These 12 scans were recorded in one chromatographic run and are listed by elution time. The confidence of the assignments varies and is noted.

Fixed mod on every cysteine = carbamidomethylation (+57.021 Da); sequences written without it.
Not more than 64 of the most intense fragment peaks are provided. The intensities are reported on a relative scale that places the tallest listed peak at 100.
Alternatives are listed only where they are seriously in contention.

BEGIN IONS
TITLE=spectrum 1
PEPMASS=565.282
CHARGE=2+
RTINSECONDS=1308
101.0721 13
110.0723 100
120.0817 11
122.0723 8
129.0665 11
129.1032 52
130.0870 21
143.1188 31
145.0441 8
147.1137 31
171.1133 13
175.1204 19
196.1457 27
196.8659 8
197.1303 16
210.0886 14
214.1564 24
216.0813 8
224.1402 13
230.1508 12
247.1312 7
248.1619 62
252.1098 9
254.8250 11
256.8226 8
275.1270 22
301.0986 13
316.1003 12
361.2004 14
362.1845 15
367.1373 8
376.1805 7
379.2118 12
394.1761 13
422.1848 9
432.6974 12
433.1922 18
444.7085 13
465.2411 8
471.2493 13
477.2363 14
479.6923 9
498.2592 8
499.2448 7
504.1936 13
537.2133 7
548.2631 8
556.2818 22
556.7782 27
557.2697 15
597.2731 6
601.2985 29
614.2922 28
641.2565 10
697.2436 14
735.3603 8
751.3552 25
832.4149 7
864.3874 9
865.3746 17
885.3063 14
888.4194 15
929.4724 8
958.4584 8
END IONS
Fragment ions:
m/z 147.11: y(1)
m/z 248.16: y(2)
m/z 888.42: y(7)
m/z 444.71: y(7)^2
m/z 129.10: y(1)-18
m/z 130.09: y(1)-17
m/z 230.15: y(2)-18
m/z 224.14: b(2)-18
m/z 864.39: b(7)-18
m/z 865.37: b(7)-17
m/z 101.07: a(1)
m/z 214.16: a(2)
m/z 556.28: parent-18^2
m/z 120.08: imm F
m/z 556.78: parent-18^2+i
Best hit: QLYSENFTK
Posterior probability: 90%

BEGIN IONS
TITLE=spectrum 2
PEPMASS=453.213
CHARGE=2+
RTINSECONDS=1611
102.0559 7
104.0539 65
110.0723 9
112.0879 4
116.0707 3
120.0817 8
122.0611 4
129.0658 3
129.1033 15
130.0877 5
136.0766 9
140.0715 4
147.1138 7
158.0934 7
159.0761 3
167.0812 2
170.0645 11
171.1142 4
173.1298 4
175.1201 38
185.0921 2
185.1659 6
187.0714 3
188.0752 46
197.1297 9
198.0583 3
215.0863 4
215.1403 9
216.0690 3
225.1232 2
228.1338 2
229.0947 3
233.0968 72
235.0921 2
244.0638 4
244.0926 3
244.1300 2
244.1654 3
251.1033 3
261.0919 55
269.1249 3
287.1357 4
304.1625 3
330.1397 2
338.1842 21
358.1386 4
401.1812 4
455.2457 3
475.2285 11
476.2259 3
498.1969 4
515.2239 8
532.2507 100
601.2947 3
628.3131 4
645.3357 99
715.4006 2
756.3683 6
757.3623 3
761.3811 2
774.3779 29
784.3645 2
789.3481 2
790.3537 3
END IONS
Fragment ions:
m/z 175.12: y(1)
m/z 304.16: y(2)
m/z 475.23: y(4)
m/z 532.25: y(5)
m/z 645.34: y(6)
m/z 774.38: y(7)
m/z 261.09: b(2)
m/z 158.09: y(1)-17
m/z 287.14: y(2)-17
m/z 401.18: y(3)-17
m/z 515.22: y(5)-17
m/z 628.31: y(6)-17
m/z 756.37: y(7)-18
m/z 233.10: a(2)
m/z 171.11: IG internal
m/z 228.13: IGG internal
m/z 229.09: GGN internal
m/z 244.09: NE internal
m/z 358.14: GGNE internal
m/z 102.06: imm E
m/z 104.05: imm M
m/z 112.09: imm R-17
Best hit: MEIGGNER
Posterior probability: 99%

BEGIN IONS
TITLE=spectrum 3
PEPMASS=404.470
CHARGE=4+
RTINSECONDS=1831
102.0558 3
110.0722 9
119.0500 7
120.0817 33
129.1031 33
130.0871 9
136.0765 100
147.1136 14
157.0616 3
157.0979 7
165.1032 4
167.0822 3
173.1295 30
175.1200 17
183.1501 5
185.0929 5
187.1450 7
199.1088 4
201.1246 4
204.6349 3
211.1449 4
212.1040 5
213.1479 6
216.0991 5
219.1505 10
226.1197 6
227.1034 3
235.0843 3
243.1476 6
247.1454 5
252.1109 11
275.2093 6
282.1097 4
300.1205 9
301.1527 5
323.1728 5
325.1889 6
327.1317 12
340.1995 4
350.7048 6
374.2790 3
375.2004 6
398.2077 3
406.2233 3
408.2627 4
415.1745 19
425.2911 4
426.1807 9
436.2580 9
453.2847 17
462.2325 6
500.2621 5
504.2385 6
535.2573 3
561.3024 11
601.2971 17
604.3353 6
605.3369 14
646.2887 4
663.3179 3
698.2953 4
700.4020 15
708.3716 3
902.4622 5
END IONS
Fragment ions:
m/z 147.11: y(1)
m/z 275.21: y(2)
m/z 374.28: y(3)
m/z 700.40: y(6)
m/z 350.70: y(6)^2
m/z 902.46: y(8)
m/z 500.26: y(9)^2
m/z 243.15: b(2)
m/z 340.20: b(3)
m/z 453.28: b(4)
m/z 129.10: y(1)-18
m/z 130.09: y(1)-17
m/z 226.12: b(2)-17
m/z 323.17: b(3)-17
m/z 436.26: b(4)-17
m/z 425.29: a(4)
m/z 282.11: PSD-18 internal
m/z 300.12: PSD internal
m/z 325.19: NPI internal
m/z 327.13: DPN internal
m/z 136.08: imm Y
Best hit: KNPIYPSDPNDVKK
Posterior probability: 99%

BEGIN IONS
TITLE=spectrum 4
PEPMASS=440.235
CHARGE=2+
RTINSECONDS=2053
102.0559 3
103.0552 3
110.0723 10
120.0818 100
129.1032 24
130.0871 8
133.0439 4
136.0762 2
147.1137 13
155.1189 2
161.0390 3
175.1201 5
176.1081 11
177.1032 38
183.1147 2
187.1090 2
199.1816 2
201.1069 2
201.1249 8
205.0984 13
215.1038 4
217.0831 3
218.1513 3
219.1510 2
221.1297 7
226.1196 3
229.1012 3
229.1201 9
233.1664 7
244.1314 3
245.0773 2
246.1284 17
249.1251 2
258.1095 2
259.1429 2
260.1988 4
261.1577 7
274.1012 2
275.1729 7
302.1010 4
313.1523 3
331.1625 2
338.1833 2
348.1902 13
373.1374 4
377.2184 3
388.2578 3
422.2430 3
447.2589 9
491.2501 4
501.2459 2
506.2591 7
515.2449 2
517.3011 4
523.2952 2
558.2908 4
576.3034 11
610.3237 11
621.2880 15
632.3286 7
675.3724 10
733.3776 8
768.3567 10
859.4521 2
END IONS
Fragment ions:
m/z 147.11: y(1)
m/z 261.16: y(2)
m/z 348.19: y(3)
m/z 447.26: y(4)
m/z 576.30: y(5)
m/z 675.37: y(6)
m/z 205.10: b(2)
m/z 129.10: y(1)-18
m/z 130.09: y(1)-17
m/z 244.13: y(2)-17
m/z 331.16: y(3)-17
m/z 558.29: y(5)-18
m/z 177.10: a(2)
m/z 187.11: VS internal
m/z 201.12: VE-28 internal
m/z 229.12: VE internal
m/z 102.06: imm E
m/z 120.08: imm F
Best hit: GFVEVSNK
Posterior probability: 99%

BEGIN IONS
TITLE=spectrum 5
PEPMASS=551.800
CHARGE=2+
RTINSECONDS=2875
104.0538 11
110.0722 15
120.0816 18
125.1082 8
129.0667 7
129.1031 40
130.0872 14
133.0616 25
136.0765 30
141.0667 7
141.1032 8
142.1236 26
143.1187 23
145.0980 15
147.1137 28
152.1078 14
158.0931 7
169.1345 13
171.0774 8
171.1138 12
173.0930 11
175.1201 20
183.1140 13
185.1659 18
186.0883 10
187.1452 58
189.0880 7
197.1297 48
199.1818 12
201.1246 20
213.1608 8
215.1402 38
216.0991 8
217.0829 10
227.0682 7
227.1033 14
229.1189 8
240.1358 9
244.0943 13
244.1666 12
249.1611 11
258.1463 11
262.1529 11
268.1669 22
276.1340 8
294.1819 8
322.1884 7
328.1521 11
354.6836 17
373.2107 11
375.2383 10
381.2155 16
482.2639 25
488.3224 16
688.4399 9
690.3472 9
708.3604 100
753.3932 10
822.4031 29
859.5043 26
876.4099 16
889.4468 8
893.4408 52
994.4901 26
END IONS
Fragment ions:
m/z 175.12: y(1)
m/z 262.15: y(2)
m/z 375.24: y(3)
m/z 488.32: y(4)
m/z 688.44: y(6)
m/z 859.50: y(8)
m/z 244.09: b(2)
m/z 158.09: y(1)-17
m/z 227.07: b(2)-17
m/z 216.10: a(2)
Best hit: DQGNTVLLSR
Posterior probability: 90%

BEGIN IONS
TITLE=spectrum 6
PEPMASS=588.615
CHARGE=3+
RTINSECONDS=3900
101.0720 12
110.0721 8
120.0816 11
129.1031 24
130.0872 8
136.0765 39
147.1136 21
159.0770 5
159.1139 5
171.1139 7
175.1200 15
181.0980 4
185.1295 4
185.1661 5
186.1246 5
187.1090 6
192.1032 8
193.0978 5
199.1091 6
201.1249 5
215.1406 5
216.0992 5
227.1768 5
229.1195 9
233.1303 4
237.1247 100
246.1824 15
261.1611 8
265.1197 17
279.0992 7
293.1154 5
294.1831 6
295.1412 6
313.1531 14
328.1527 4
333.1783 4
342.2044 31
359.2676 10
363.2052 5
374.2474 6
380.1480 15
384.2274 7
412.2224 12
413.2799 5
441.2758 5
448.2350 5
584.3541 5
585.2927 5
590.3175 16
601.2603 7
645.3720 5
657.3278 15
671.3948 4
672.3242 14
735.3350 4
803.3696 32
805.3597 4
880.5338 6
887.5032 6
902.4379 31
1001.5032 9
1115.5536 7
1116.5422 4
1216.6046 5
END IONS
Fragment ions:
m/z 175.12: y(1)
m/z 448.24: y(3)
m/z 585.29: y(4)
m/z 672.32: y(5)
m/z 803.37: y(6)
m/z 902.44: y(7)
m/z 1001.50: y(8)
m/z 1115.55: y(9)
m/z 1216.60: y(10)
m/z 657.33: y(11)^2
m/z 265.12: b(2)
m/z 380.15: b(3)
m/z 328.15: y(5)-17^2
m/z 237.12: a(2)
m/z 171.11: PT-28 internal
m/z 181.10: PT-18 internal
m/z 199.11: PT internal
m/z 216.10: TN internal
m/z 279.10: YD internal
m/z 295.14: PTN-18 internal
m/z 313.15: PTN internal
m/z 412.22: PTNV internal
m/z 110.07: imm H
m/z 136.08: imm Y
Best hit: TYDAPTNVVMSHCLR
Posterior probability: 99%

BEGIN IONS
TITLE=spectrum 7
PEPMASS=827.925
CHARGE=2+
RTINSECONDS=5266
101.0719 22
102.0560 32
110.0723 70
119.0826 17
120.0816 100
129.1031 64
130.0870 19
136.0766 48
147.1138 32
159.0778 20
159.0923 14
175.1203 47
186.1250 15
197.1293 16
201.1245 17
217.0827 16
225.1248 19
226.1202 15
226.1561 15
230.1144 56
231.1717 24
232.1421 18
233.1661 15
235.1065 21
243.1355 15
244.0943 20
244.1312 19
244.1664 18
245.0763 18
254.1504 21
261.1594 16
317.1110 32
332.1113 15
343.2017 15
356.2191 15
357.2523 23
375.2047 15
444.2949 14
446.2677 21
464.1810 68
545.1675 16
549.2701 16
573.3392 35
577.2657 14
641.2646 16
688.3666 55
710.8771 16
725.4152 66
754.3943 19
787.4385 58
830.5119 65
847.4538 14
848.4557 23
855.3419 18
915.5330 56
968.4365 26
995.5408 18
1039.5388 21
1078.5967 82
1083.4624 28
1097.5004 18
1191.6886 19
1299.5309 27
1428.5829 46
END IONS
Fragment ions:
m/z 175.12: y(1)
m/z 232.14: y(2)
m/z 444.29: y(4)
m/z 573.34: y(5)
m/z 688.37: y(6)
m/z 787.44: y(7)
m/z 915.53: y(8)
m/z 1078.60: y(9)
m/z 1191.69: y(10)
m/z 710.88: y(12)^2
m/z 754.39: y(13)^2
m/z 235.11: b(2)
m/z 464.18: b(4)
m/z 577.27: b(5)
m/z 549.27: a(5)
m/z 317.11: SND internal
m/z 343.20: KVD internal
m/z 102.06: imm E
m/z 120.08: imm F
m/z 136.08: imm Y
Best hit: FSNDIYKVDEVIGR
Posterior probability: 90%

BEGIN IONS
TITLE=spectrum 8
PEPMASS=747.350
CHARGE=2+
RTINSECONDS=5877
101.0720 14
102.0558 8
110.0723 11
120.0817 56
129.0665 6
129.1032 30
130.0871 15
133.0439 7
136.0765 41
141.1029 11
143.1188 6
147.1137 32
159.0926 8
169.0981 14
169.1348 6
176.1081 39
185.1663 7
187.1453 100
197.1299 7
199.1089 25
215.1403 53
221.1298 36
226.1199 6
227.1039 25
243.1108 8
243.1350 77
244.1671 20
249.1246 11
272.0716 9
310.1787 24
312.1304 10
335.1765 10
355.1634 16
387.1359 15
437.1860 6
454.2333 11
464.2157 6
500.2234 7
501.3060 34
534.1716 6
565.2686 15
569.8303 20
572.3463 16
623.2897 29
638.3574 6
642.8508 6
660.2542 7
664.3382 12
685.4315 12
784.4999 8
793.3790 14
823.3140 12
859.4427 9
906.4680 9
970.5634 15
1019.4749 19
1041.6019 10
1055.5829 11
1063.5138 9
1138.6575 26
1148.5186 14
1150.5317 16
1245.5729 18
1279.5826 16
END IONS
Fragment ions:
m/z 147.11: y(1)
m/z 310.18: y(2)
m/z 859.44: y(6)
m/z 1019.47: y(7)
m/z 1148.52: y(8)
m/z 1245.57: y(9)
m/z 623.29: y(9)^2
m/z 249.12: b(2)
m/z 129.10: y(1)-18
m/z 130.09: y(1)-17
m/z 221.13: a(2)
m/z 387.14: PEC internal
m/z 437.19: LCY internal
m/z 500.22: PECL internal
m/z 660.25: PECLC internal
m/z 823.31: PECLCY internal
m/z 102.06: imm E
m/z 120.08: imm F
m/z 133.04: imm C(cam)
m/z 136.08: imm Y
Best hit: FTPECLCYIYK
Posterior probability: 99%
Probably co-isolated: IEIPAGEVIAPGSIK, charge 2, m/z 747.44; its peaks: b(2) 243.14, y(5) 501.31, y(6) 572.35, y(7) 685.43, y(8) 784.50, y(10) 970.56, y(11) 1041.60, y(12) 1138.66

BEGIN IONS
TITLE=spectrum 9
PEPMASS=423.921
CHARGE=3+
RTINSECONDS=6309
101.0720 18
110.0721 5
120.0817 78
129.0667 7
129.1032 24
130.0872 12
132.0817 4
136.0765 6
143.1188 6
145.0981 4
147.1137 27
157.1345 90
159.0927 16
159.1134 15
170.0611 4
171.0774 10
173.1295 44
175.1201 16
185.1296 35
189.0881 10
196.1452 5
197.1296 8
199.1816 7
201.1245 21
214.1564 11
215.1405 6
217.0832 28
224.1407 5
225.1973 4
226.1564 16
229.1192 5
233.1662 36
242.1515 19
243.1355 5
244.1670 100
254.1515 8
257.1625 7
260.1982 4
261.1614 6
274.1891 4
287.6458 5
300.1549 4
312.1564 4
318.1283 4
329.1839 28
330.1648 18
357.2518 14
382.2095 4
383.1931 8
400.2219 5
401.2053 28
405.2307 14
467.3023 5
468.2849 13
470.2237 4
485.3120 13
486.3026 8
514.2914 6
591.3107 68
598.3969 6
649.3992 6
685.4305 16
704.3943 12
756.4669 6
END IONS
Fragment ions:
m/z 147.11: y(1)
m/z 244.17: y(2)
m/z 357.25: y(3)
m/z 485.31: y(4)
m/z 598.40: y(5)
m/z 685.43: y(6)
m/z 756.47: y(7)
m/z 185.13: b(2)
m/z 401.21: b(4)
m/z 514.29: b(5)
m/z 129.10: y(1)-18
m/z 130.09: y(1)-17
m/z 226.16: y(2)-18
m/z 467.30: y(4)-18
m/z 468.28: y(4)-17
m/z 383.19: b(4)-18
m/z 157.13: a(2)
m/z 300.15: DLA internal
m/z 329.18: SIQ internal
m/z 400.22: ASIQ internal
m/z 101.07: imm Q
Best hit: AITDLASIQIPK
Posterior probability: 99%

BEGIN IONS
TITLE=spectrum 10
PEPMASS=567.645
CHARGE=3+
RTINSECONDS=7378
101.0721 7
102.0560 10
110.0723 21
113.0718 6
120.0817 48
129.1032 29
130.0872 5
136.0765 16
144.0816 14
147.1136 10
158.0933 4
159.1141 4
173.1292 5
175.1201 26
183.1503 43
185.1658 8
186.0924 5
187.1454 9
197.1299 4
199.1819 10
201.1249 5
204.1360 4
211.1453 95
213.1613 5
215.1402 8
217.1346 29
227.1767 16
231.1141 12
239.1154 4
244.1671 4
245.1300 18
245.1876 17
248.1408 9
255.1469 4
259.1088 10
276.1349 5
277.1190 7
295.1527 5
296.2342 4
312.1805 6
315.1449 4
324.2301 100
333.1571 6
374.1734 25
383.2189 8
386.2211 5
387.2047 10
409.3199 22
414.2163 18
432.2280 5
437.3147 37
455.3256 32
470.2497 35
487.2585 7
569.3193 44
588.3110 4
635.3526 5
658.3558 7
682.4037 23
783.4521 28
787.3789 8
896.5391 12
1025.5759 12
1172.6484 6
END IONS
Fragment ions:
m/z 175.12: y(1)
m/z 312.18: y(2)
m/z 383.22: y(3)
m/z 470.25: y(4)
m/z 569.32: y(5)
m/z 682.40: y(6)
m/z 783.45: y(7)
m/z 896.54: y(8)
m/z 1025.58: y(9)
m/z 1172.65: y(10)
m/z 635.35: y(11)^2
m/z 276.13: b(2)
m/z 333.16: b(3)
m/z 432.23: b(4)
m/z 158.09: y(1)-17
m/z 295.15: y(2)-17
m/z 259.11: b(2)-17
m/z 315.14: b(3)-18
m/z 414.22: b(4)-18
m/z 787.38: b(7)-18
m/z 101.07: a(1)
m/z 248.14: a(2)
m/z 374.17: PFE internal
m/z 487.26: PFEL internal
m/z 588.31: PFELT internal
m/z 102.06: imm E
m/z 110.07: imm H
m/z 120.08: imm F
Best hit: QFGVPFELTIVSAHR
Posterior probability: 99%

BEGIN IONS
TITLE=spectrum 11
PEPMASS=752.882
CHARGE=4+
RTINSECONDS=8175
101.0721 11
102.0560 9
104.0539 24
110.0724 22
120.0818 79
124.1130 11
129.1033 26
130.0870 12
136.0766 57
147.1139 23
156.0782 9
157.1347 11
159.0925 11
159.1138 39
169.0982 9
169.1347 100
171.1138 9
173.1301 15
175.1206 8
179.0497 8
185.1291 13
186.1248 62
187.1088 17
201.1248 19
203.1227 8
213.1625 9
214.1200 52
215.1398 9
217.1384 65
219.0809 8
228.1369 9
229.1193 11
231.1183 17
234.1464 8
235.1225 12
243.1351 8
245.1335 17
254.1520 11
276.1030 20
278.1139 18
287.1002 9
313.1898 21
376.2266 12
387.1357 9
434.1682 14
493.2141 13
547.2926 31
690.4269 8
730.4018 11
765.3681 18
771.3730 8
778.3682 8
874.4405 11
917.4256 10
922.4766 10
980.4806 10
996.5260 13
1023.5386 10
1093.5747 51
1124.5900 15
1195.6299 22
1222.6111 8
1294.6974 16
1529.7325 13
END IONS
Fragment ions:
m/z 147.11: y(1)
m/z 771.37: y(6)
m/z 996.53: y(8)
m/z 1093.57: y(9)
m/z 547.29: y(9)^2
m/z 1222.61: y(10)
m/z 245.13: b(2)
m/z 129.10: y(1)-18
m/z 130.09: y(1)-17
m/z 217.14: a(2)
m/z 313.19: VNV internal
m/z 102.06: imm E
m/z 104.05: imm M
m/z 110.07: imm H
m/z 120.08: imm F
Best hit: LMTSFPHVETVNVSMLEPPKFDFNTK
Posterior probability: 60%

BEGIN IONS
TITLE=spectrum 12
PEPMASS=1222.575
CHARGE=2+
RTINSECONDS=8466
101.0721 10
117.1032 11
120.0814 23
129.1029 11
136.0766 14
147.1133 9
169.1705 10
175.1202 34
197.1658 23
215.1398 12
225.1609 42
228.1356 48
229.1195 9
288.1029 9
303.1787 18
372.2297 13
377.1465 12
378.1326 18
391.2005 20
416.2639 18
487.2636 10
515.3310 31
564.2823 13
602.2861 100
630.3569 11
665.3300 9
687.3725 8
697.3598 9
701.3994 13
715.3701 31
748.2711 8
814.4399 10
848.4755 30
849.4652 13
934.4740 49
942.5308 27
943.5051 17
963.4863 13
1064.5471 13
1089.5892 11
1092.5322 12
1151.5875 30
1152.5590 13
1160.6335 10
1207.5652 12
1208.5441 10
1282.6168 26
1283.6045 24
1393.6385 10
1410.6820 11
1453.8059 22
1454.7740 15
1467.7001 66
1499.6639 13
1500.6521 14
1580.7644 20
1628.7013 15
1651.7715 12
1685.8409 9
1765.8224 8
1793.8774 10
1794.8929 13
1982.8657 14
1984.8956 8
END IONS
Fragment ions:
m/z 175.12: y(1)
m/z 303.18: y(2)
m/z 416.26: y(3)
m/z 515.33: y(4)
m/z 630.36: y(5)
m/z 701.40: y(6)
m/z 848.48: y(7)
m/z 963.49: y(8)
m/z 1064.55: y(9)
m/z 1151.59: y(10)
m/z 1282.62: y(11)
m/z 1410.68: y(12)
m/z 1467.70: y(13)
m/z 1580.76: y(14)
m/z 228.14: b(2)
m/z 391.20: b(3)
m/z 1393.64: y(12)-17
m/z 101.07: imm Q
m/z 120.08: imm F
m/z 136.08: imm Y
Best hit: VQYAGCNALGQMSTDFADVIQR
Posterior probability: 99%

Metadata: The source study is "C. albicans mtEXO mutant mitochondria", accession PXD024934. The sample is from Candida albicans. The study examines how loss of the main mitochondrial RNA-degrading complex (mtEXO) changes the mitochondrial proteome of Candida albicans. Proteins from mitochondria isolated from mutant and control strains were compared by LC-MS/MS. Sample details: material: isolated mitochondria; extract: FASP trypsin digest. Protein digestion was performed with trypsin. Data were collected with HCD fragmentation on LTQ Orbitrap Elite.